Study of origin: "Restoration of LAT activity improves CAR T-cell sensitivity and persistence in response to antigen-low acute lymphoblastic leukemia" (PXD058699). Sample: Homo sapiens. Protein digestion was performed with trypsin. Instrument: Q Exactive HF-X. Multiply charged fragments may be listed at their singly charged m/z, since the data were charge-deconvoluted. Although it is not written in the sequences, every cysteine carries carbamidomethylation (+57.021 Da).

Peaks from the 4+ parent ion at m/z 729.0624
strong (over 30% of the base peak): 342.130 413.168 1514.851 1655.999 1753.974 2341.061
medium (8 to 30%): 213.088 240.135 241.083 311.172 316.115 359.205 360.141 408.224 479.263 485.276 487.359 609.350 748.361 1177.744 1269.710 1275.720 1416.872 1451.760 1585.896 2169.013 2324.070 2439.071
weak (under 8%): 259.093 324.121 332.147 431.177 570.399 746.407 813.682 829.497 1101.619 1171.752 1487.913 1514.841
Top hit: SGSGSVGN(deam)GS(ph)S(ph)RYSPSQNSPIHHIPSR, probability 55%
Observed mass: 2912.220 Da
Peaks accounted for: 2341.061 (y21-H3PO4), 359.205 (y3), 2169.013 (y19-H3PO4), 1451.760 (y13-H2O), 609.350 (y5), 813.682 (y21^3+), 746.407 (y6)